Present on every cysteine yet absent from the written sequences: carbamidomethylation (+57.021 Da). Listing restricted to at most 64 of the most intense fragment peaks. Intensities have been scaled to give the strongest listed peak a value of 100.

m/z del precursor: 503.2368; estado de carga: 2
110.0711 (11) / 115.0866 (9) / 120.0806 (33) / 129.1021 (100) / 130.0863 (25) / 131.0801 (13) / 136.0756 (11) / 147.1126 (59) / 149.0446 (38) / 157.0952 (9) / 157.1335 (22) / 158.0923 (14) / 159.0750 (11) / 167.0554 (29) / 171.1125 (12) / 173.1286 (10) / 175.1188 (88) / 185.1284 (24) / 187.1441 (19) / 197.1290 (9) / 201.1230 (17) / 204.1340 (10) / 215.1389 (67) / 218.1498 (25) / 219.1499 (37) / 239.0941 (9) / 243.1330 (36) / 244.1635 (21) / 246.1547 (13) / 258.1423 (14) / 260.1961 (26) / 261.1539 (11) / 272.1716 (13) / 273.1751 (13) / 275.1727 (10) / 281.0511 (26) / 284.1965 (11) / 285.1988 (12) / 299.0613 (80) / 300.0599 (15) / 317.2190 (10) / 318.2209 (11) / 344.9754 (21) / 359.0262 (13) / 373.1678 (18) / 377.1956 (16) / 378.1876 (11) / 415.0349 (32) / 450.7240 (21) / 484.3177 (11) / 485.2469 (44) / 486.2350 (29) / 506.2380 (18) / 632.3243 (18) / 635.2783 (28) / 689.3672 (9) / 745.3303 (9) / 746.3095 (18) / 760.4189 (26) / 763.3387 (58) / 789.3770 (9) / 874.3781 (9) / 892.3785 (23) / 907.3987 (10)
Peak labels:
175.1188	y1
246.1547	y2
377.1956	y3
506.2380	y4
635.2783	y5
763.3387	y6
892.3785	y7
243.1330	b2
158.0923	y1-NH3
745.3303	y6-H2O
746.3095	y6-NH3
373.1678	y6-H2O^2
874.3781	y7-H2O
215.1389	a2
Ranking:
1. LEQEEMAR, 99%
Theoretical neutral mass: 1004.4597 Da; Precursor mass error: -0.6 ppm; Explained intensity: 28%; Bonds covered: 7 of 7; Termini: one end was not made by the enzyme

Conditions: Ex vivo fecal microbiota cultured with drugs; proteins trypsin-digested; label-free nanoLC-MS/MS on C18 tip column, 1 h gradient, Orbitrap Exploris 480, DDA top-15 HCD. The sample: organism: human gut metagenome; material: feces (ex vivo cultured gut microbiota). Proteolysis: trypsin. Which instrument and fragmentation? Orbitrap Exploris 480 and HCD.